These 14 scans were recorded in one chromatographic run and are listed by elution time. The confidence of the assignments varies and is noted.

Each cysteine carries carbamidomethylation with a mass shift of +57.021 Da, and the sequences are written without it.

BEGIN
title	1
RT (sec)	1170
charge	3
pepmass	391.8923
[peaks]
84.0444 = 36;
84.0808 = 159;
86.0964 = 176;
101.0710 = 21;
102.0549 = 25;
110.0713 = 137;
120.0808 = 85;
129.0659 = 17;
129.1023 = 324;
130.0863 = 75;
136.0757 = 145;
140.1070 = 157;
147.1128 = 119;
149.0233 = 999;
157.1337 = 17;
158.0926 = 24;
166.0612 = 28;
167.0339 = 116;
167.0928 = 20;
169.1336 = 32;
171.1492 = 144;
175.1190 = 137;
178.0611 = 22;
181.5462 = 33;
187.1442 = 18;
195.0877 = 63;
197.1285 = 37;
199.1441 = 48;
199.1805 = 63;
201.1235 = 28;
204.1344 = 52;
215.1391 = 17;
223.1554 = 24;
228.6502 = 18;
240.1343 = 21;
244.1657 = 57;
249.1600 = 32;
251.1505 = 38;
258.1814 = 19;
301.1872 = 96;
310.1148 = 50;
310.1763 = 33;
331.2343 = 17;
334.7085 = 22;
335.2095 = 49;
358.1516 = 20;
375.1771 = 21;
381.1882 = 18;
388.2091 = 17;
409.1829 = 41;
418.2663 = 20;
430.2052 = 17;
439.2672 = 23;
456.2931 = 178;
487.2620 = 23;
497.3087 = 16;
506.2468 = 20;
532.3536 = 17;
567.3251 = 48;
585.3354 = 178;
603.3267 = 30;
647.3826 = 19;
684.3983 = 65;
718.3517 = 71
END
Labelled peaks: 84.0808 [imm(K-NH3)]; 86.0964 [imm(L/I)]; 110.0713 [imm(H)]; 129.1023 [y1-H2O]; 130.0863 [y1-NH3]; 136.0757 [imm(Y)]; 147.1128 [y1]; 199.1805 [a2]; 310.1763 [y2]; 603.3267 [y5]; 718.3517 [y6]
Plausible peptides:
- LLTKN[+0.9840]GHVYK 65%
Measured neutral mass: 1172.655 Da

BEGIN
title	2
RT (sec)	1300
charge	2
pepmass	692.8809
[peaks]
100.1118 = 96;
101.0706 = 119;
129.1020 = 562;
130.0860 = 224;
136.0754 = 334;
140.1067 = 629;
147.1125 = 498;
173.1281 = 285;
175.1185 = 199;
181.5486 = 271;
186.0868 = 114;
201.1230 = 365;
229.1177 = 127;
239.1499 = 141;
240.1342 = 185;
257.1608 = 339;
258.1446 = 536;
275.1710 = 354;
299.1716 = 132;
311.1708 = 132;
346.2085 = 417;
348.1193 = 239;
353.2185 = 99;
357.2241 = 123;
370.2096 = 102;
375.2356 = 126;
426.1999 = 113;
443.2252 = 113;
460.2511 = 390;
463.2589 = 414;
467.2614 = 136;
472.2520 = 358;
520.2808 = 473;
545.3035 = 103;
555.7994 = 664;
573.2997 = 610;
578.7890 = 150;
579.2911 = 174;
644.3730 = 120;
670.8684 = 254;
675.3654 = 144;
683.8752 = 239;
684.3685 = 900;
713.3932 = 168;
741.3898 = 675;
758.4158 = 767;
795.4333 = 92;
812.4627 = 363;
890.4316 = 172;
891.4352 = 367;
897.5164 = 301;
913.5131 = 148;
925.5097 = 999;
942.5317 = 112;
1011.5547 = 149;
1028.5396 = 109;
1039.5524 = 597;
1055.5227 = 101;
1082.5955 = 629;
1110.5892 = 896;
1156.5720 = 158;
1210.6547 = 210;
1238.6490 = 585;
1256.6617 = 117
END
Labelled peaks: 101.0706 [imm(Q)]; 129.1020 [y1-H2O]; 130.0860 [y1-NH3]; 147.1125 [y1]; 173.1281 [a2]; 186.0868 [int. NA]; 201.1230 [b2]; 257.1608 [y2-H2O]; 258.1446 [y2-NH3]; 275.1710 [y2]; 299.1716 [int. K[+56.0262]N]; 346.2085 [y3]; 353.2185 [int. PAK[+56.0262]]; 357.2241 [b3]; 370.2096 [int. AK[+56.0262]N]; 443.2252 [y4-NH3]; 460.2511 [y4]; 463.2589 [b8++]; 467.2614 [int. PAK[+56.0262]N]; 472.2520 [b4]; 520.2808 [b9++]; 545.3035 [a5]; 555.7994 [b10++]; 573.2997 [b5]; 644.3730 [y5]; 683.8752 [precursor-H2O++]; 684.3685 [precursor-NH3++]; 713.3932 [a7]; 741.3898 [b7]; 795.4333 [y7-NH3]; 812.4627 [y7]; 897.5164 [a8]; 913.5131 [y8]; 925.5097 [b8]; 1011.5547 [a9]; 1028.5396 [y9]; 1039.5524 [b9]; 1082.5955 [a10]; 1110.5892 [b10]; 1210.6547 [a11]; 1238.6490 [b11]
Plausible peptides:
- SIRDTPAK[+56.0262]NAQK 90%
Theoretical neutral mass: 1383.7470 Da
Intensity explained: 74%
Cleavages seen: 9 of 11
Measured neutral mass: 1383.747 Da

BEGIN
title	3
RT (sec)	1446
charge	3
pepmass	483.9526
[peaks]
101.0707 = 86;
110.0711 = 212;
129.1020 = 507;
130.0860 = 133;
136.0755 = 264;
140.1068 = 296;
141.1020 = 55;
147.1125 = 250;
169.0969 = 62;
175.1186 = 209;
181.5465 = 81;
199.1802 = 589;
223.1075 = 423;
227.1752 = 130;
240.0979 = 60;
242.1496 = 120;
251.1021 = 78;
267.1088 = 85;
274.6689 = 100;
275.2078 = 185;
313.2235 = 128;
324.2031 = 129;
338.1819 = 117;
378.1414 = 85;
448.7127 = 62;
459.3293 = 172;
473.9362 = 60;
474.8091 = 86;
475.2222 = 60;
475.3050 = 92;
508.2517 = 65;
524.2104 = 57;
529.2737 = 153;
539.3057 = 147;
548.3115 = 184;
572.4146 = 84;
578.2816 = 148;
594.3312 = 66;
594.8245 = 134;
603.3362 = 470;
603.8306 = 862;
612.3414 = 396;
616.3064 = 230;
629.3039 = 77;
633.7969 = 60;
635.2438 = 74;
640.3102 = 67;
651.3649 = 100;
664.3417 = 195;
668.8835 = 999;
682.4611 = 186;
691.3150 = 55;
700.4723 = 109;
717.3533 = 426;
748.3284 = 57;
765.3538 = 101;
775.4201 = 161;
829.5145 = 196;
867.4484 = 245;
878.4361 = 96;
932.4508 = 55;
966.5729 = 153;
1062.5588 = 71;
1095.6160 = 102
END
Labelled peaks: 101.0707 [imm(Q)]; 110.0711 [imm(H)]; 129.1020 [y1-H2O]; 130.0860 [y1-NH3]; 147.1125 [y1]; 199.1802 [a2]; 227.1752 [b2]; 242.1496 [int. LQ]; 267.1088 [int. EH]; 275.2078 [y2]; 313.2235 [int. K[+56.0262]K]; 459.3293 [y3]; 508.2517 [int. LQEH]; 524.2104 [int. QEHE]; 539.3057 [y8-H2O++]; 548.3115 [y8++]; 572.4146 [y4]; 603.8306 [y9-NH3++]; 612.3414 [y9++]; 668.8835 [y10++]; 700.4723 [y5]; 829.5145 [y6]; 878.4361 [b7]; 966.5729 [y7]; 1095.6160 [y8]
Plausible peptides:
- ILQEHEQIK[+56.0262]KK 75%
- ILQEHEQIKK[+56.0262]K 10%
Measured neutral mass: 1448.836 Da

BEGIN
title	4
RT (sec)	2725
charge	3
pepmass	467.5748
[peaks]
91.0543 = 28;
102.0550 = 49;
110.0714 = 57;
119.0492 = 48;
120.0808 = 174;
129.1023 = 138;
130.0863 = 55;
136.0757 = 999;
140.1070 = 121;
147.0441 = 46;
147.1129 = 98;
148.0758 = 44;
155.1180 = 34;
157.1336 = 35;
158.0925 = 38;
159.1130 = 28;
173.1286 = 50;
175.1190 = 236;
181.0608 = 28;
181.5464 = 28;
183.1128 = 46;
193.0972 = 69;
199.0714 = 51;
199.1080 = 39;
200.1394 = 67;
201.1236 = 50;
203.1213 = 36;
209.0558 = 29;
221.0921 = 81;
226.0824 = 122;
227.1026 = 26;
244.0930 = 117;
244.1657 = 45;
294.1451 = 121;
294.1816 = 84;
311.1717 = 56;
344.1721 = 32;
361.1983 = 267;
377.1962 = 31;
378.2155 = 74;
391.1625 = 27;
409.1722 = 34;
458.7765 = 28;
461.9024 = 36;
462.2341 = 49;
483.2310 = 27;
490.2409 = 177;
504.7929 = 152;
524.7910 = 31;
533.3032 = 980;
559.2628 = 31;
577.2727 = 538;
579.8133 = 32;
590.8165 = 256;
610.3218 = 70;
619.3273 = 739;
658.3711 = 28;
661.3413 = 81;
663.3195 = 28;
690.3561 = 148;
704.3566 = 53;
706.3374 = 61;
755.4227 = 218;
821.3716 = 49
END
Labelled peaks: 136.0757 [imm(Y)]; 158.0925 [y1-NH3]; 175.1190 [y1]; 193.0972 [a2]; 221.0921 [b2]; 377.1962 [y3]; 378.2155 [y6++]; 461.9024 [precursor-NH3+++]; 462.2341 [precursor-NH3+++ isotope]; 504.7929 [y8++]; 524.7910 [y9-NH3++]; 533.3032 [y9++]; 590.8165 [y10++]; 610.3218 [y11-H2O++]; 619.3273 [y11++]; 658.3711 [y5]; 755.4227 [y6]
Plausible peptides:
- YGDGPRPPK[+56.0262]MAR 85%
Theoretical neutral mass: 1399.7031 Da
Intensity explained: 53%
Cleavages seen: 8 of 11
Measured neutral mass: 1399.703 Da

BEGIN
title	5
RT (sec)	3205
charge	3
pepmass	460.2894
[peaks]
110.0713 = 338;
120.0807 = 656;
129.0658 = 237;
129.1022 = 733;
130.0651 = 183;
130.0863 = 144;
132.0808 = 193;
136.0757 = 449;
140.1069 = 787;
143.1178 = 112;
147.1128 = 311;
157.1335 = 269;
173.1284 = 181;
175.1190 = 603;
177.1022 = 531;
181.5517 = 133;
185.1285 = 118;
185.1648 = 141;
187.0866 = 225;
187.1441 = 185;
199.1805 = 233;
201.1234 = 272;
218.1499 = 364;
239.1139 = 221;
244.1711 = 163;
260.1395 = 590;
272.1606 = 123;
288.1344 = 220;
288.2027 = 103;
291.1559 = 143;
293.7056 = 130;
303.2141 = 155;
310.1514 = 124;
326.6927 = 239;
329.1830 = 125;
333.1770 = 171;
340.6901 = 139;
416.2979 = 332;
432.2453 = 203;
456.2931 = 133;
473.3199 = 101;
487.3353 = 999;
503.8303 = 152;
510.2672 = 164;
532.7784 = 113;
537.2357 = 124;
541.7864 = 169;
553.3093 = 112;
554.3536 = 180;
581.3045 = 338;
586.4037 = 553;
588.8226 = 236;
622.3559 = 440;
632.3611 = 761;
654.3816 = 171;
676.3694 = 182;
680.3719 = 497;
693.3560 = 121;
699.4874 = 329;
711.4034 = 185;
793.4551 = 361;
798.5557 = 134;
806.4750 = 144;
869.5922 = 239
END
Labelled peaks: 110.0713 [imm(H)]; 175.1190 [y1]; 244.1711 [y4++]; 272.1606 [b2]; 291.1559 [b5++]; 293.7056 [y5++]; 303.2141 [y2]; 310.1514 [int. THA]; 340.6901 [b6++]; 416.2979 [y3]; 487.3353 [y4]; 503.8303 [y9++]; 510.2672 [b4]; 553.3093 [a5]; 554.3536 [y10++]; 581.3045 [b5]; 586.4037 [y5]; 680.3719 [b6]; 699.4874 [y6]; 793.4551 [b7]; 798.5557 [y7]; 869.5922 [y8]
Plausible peptides:
- SK[+56.0262]THAVLVALKR 90%
Theoretical neutral mass: 1377.8456 Da
Intensity explained: 36%
Cleavages seen: 10 of 11
Measured neutral mass: 1377.846 Da

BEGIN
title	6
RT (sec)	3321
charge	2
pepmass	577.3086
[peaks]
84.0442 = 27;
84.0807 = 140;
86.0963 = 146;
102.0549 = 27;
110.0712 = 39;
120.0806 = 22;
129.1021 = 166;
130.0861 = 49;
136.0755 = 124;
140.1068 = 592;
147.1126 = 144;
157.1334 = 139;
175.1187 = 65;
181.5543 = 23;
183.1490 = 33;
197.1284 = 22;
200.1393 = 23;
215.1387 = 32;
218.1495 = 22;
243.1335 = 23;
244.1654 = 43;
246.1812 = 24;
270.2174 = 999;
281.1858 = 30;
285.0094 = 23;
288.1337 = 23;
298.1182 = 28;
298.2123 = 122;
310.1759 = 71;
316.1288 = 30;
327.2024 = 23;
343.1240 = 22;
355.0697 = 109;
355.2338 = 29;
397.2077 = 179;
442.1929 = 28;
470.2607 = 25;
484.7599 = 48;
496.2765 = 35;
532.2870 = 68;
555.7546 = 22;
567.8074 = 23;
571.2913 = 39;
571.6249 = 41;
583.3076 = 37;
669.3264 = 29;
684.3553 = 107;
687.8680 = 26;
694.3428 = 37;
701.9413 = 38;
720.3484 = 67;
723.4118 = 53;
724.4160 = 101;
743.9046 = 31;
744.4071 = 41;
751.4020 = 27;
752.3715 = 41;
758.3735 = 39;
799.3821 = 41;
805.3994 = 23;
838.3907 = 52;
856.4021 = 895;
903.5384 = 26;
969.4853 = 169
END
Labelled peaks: 84.0807 [imm(K-NH3)]; 86.0963 [imm(L/I)]; 129.1021 [y1-H2O]; 130.0861 [y1-NH3]; 136.0755 [imm(Y)]; 147.1126 [y1]; 157.1334 [a1]; 270.2174 [a2]; 281.1858 [b2-NH3]; 298.2123 [b2]; 310.1759 [y2]; 355.2338 [b3]; 397.2077 [y3]; 470.2607 [b4]; 496.2765 [y4]; 583.3076 [y5]; 684.3553 [y6]; 799.3821 [y7]; 838.3907 [y8-H2O]; 856.4021 [y8]; 969.4853 [y9]
Plausible peptides:
- K[+56.0262]IGDTSVSYK 90%
Theoretical neutral mass: 1152.6027 Da
Intensity explained: 64%
Cleavages seen: 9 of 9
Measured neutral mass: 1152.603 Da

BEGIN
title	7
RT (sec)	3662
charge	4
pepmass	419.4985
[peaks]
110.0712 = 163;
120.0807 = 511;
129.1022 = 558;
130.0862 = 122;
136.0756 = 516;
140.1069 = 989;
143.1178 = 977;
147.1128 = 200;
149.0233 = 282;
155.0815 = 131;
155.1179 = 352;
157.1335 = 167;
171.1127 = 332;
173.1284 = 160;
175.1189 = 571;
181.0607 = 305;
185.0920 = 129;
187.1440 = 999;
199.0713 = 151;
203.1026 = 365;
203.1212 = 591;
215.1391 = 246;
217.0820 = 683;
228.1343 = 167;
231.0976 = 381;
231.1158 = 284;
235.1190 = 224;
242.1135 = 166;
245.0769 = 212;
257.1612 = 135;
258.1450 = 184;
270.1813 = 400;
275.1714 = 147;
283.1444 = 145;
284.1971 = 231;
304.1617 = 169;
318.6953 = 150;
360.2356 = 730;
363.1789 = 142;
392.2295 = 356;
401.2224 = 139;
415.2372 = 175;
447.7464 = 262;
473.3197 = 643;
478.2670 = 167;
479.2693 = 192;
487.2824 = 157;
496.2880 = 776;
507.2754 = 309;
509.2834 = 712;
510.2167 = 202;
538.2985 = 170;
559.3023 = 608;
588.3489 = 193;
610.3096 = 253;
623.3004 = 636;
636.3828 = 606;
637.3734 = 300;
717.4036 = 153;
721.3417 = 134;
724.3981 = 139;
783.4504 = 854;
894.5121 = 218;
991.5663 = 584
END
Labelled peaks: 110.0712 [imm(H)]; 129.1022 [y1-H2O]; 130.0862 [y1-NH3]; 143.1178 [a2]; 147.1128 [y1]; 171.1127 [b2]; 242.1135 [int. PGS]; 257.1612 [y2-H2O]; 258.1450 [y2-NH3]; 270.1813 [b3]; 275.1714 [y2]; 363.1789 [int. PHQ]; 401.2224 [b4]; 415.2372 [precursor-NH3++++]; 487.2824 [y9-H2O++]; 496.2880 [y9++]; 509.2834 [y4]; 588.3489 [y10++]; 637.3734 [y5]; 894.5121 [y8]; 991.5663 [y9]
Plausible peptides:
- GLVMVK[+56.0262]PGSIKPHQK 90%
Theoretical neutral mass: 1673.9651 Da
Intensity explained: 30%
Cleavages seen: 10 of 14
Measured neutral mass: 1673.965 Da

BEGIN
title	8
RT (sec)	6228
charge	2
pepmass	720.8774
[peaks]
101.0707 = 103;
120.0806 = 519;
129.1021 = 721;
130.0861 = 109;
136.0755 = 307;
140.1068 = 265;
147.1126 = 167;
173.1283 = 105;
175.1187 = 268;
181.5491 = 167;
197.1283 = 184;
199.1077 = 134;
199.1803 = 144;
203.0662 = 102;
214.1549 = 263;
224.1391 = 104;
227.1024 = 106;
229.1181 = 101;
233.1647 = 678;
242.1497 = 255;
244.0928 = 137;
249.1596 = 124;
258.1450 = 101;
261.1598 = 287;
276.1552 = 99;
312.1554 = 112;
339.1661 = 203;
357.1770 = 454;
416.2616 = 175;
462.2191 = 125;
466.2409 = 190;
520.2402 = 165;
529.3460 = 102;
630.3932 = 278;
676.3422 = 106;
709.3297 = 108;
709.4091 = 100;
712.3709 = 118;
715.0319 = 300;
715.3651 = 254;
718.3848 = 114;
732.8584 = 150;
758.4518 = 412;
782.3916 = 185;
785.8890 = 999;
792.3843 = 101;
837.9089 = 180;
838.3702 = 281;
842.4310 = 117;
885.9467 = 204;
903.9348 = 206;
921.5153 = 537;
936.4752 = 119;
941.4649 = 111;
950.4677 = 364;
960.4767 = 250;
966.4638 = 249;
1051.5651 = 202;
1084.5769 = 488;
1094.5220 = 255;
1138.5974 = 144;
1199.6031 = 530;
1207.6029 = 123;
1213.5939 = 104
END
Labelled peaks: 101.0707 [imm(Q)]; 136.0755 [imm(Y)]; 175.1187 [y1]; 214.1549 [a2]; 224.1391 [b2-H2O]; 242.1497 [b2]; 339.1661 [b3-H2O]; 357.1770 [b3]; 416.2616 [y4]; 520.2402 [b4]; 529.3460 [y5]; 630.3932 [y6]; 712.3709 [precursor-NH3++]; 758.4518 [y7]; 921.5153 [y8]; 1084.5769 [y9]; 1199.6031 [y10]
Plausible peptides:
- GK[+56.0262]DYYQTLGLAR 90%
Theoretical neutral mass: 1439.7409 Da
Intensity explained: 32%
Cleavages seen: 8 of 11
Measured neutral mass: 1439.740 Da

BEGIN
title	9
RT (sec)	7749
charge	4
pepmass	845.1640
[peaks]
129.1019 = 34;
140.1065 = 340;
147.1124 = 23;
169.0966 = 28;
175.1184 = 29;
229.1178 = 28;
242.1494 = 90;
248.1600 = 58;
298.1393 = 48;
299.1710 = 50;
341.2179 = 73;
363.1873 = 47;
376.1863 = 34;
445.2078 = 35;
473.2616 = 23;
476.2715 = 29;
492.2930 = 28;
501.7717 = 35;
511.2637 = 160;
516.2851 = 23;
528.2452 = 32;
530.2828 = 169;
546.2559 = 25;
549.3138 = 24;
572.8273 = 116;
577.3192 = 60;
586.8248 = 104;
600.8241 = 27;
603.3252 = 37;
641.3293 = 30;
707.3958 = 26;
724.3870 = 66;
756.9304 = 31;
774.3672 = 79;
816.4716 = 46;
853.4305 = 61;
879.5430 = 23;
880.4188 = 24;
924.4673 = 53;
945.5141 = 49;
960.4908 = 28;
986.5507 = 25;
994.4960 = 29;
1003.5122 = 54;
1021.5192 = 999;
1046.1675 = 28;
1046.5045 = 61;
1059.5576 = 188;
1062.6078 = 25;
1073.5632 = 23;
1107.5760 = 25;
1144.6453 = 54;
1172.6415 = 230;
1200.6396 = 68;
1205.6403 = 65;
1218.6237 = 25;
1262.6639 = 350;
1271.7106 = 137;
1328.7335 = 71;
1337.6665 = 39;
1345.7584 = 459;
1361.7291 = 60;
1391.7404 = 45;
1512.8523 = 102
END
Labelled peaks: 175.1184 [y1]; 242.1494 [b3]; 880.4188 [y14++]; 994.4960 [y8]; 1046.1675 [y27+++]; 1046.5045 [y27+++ isotope]; 1107.5760 [y9]; 1337.6665 [y11]
Plausible peptides:
- GAIDAK[+56.0262]VHSPSGALEECYVTEIDQDKYAVR 35%
Measured neutral mass: 3376.627 Da

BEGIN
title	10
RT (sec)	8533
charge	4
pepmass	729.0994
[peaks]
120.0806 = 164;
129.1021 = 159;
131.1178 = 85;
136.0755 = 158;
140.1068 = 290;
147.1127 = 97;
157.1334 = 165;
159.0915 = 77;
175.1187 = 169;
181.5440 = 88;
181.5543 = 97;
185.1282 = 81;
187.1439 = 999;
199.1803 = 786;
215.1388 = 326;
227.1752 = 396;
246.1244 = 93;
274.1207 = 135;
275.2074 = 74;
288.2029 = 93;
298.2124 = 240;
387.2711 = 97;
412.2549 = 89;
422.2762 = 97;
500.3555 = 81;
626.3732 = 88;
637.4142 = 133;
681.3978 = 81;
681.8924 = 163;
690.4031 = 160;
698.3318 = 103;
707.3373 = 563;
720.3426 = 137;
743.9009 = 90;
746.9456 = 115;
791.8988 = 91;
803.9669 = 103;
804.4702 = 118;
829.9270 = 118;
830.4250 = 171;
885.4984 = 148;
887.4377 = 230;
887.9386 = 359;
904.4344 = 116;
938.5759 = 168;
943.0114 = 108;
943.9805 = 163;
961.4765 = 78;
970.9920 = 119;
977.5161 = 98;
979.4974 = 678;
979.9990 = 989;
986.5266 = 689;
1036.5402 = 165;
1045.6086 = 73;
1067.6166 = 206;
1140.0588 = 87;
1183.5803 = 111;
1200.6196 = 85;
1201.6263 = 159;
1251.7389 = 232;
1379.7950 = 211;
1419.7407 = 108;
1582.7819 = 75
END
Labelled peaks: 129.1021 [y1-H2O]; 147.1127 [y1]; 159.0915 [imm(W)]; 246.1244 [a2]; 274.1207 [b2]; 791.8988 [y13++]; 1140.0588 [y19++]; 1183.5803 [y20++]; 1582.7819 [y13]
Plausible peptides:
- ICSWSLDMLSHPQDSMELVHK[+56.0262]QSK picked at isotope +1 35%
Measured neutral mass: 2912.368 Da (M+1 peak)

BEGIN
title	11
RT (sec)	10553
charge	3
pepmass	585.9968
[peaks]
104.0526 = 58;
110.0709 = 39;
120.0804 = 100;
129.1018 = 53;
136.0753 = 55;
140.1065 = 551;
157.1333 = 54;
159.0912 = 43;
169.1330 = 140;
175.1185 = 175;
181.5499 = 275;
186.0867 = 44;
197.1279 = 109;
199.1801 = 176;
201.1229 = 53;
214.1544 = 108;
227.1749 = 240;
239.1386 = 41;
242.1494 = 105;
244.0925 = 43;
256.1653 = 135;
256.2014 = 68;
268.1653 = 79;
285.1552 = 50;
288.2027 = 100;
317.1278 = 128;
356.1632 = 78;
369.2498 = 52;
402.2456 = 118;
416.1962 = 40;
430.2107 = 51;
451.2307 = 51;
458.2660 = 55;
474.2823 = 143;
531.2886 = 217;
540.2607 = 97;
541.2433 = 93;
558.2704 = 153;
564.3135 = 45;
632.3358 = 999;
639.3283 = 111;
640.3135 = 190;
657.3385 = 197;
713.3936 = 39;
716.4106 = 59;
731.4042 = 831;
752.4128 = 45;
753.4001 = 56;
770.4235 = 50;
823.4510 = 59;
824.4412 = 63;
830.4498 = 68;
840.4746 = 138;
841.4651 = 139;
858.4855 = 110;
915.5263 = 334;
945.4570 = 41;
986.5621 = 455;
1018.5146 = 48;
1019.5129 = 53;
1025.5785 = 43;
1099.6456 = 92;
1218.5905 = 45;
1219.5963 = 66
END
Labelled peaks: 104.0526 [imm(M)]; 175.1185 [y1]; 186.0867 [int. GQ]; 201.1229 [int. VT]; 214.1544 [a2]; 242.1494 [b2]; 244.0925 [int. EN]; 256.1653 [int. AK[+56.0262]]; 285.1552 [int. GQV]; 288.2027 [y2]; 317.1278 [int. MGQ]; 356.1632 [b3-NH3]; 369.2498 [int. LAK[+56.0262]]; 402.2456 [y3]; 416.1962 [int. MGQV]; 430.2107 [b4]; 458.2660 [y7++]; 531.2886 [y4]; 540.2607 [b5-H2O]; 541.2433 [b5-NH3]; 558.2704 [b5]; 632.3358 [y5]; 639.3283 [b6-H2O]; 640.3135 [b6-NH3]; 657.3385 [b6]; 713.3936 [y6-H2O]; 731.4042 [y6]; 752.4128 [b7-H2O]; 753.4001 [b7-NH3]; 770.4235 [b7]; 823.4510 [b8-H2O]; 841.4651 [b8]; 915.5263 [y7]; 986.5621 [y8]; 1025.5785 [b9]; 1099.6456 [y9]
Plausible peptides:
- QLMGQVLAK[+56.0262]VTENLR 90%
Theoretical neutral mass: 1754.9713 Da
Intensity explained: 65%
Cleavages seen: 12 of 14
Measured neutral mass: 1754.969 Da

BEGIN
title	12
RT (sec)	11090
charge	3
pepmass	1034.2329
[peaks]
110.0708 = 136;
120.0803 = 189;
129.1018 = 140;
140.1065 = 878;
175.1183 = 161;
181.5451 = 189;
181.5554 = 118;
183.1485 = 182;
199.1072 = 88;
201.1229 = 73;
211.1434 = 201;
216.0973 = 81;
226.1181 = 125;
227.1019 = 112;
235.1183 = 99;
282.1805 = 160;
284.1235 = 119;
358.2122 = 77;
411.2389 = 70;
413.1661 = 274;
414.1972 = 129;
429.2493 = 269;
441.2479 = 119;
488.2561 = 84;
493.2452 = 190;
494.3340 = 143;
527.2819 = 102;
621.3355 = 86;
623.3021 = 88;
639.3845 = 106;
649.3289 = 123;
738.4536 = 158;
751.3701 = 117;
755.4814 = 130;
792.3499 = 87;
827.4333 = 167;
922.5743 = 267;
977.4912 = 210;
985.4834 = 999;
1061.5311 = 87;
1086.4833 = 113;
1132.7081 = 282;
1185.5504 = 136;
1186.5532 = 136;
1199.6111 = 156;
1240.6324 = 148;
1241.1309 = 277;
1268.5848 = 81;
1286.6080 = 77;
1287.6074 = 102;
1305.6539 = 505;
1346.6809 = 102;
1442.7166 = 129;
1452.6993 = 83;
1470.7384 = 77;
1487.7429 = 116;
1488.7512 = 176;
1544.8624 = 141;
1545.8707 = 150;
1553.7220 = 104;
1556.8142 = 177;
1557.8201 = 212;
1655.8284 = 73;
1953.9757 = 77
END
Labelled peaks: nothing assigned
Plausible peptides: no confident match
Measured neutral mass: 3099.677 Da

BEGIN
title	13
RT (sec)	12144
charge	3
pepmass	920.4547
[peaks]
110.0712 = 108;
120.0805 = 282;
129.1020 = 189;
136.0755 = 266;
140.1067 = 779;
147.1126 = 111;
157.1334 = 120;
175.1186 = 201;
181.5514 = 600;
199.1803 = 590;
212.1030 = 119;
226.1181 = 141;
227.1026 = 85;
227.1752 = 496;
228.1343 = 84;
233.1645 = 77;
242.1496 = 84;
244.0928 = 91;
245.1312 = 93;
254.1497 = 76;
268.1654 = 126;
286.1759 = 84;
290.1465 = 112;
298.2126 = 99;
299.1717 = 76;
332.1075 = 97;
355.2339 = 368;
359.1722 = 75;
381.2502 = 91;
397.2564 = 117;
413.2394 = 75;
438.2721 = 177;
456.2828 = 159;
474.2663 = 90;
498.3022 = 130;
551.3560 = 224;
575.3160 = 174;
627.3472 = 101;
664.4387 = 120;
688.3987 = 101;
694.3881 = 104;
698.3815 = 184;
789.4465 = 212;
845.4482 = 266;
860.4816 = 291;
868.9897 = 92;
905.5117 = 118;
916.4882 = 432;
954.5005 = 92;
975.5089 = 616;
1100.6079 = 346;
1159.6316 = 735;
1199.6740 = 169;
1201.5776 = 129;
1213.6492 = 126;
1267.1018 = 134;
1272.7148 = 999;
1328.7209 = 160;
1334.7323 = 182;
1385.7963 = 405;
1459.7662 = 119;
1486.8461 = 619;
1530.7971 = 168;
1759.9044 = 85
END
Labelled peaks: 110.0712 [imm(H)]; 120.0805 [imm(F)]; 129.1020 [y1-H2O]; 136.0755 [imm(Y)]; 147.1126 [y1]; 199.1803 [a2]; 227.1752 [b2]; 332.1075 [int. SED]; 355.2339 [int. VK[+56.0262]A]; 397.2564 [y3]; 413.2394 [int. EVK[+56.0262]]; 498.3022 [y4]; 627.3472 [y5]; 698.3815 [y6]; 845.4482 [y7]; 916.4882 [y8]; 1100.6079 [y9]; 1199.6740 [y10]; 1328.7209 [y11]; 1459.7662 [y12]; 1530.7971 [y13]; 1759.9044 [y15]
Plausible peptides:
- LLMSEDYFTQAMEVK[+56.0262]AFAETHIK picked at isotope +1 90%
Theoretical neutral mass: 2757.3394 Da
Intensity explained: 35%
Cleavages seen: 14 of 22
Measured neutral mass: 2758.342 Da (M+1 peak)

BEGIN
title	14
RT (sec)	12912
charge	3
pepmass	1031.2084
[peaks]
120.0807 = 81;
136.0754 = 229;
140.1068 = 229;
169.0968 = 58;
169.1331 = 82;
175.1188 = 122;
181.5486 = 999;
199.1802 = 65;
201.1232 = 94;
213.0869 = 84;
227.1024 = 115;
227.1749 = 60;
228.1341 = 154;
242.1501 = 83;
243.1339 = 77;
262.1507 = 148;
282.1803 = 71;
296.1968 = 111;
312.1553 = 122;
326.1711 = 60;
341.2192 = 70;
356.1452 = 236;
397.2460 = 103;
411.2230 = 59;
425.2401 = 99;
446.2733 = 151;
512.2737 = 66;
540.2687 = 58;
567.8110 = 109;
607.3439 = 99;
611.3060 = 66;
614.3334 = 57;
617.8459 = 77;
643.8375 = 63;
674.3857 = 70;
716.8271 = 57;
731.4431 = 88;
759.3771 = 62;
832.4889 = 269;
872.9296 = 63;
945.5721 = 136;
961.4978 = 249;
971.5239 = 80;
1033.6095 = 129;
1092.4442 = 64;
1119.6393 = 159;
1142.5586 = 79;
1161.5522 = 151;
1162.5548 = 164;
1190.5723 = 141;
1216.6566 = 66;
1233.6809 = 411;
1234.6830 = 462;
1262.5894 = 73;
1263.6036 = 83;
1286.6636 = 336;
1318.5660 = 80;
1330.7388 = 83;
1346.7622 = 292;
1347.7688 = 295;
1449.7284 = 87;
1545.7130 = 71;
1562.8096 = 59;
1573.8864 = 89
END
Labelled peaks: 175.1188 [y1]; 201.1232 [b2]; 262.1507 [y2]; 296.1968 [b3-H2O]; 312.1553 [int. PVD]; 341.2192 [int. LNI]; 397.2460 [int. SIPV]; 425.2401 [int. IPVD]; 446.2733 [y4]; 512.2737 [int. PVDIS]; 607.3439 [b6-H2O]; 731.4431 [y6]; 832.4889 [y7]; 945.5721 [y8]; 1119.6393 [y10]; 1142.5586 [b11]; 1216.6566 [y11-NH3]; 1233.6809 [y11]; 1234.6830 [y11 isotope]; 1346.7622 [y12]; 1347.7688 [y12 isotope]; 1573.8864 [y14]
Plausible peptides:
- ISIPVDISDSDMMLNIINSSITTK[+56.0262]AISR picked at isotope +1 40%
Measured neutral mass: 3090.603 Da (M+1 peak)

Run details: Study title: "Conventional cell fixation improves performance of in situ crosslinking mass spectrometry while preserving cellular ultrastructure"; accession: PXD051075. Species listed for the study: Escherichia coli and Homo sapiens. Recorded for this sample: strain: A549; material: cells; treatment: 4% formaldehyde fixation; dose: 1 mM labeling reagent; time: 30 min labeling; medium: Ham's F-12K with 10% FBS. Protease used: trypsin. Setup: Orbitrap Eclipse, HCD.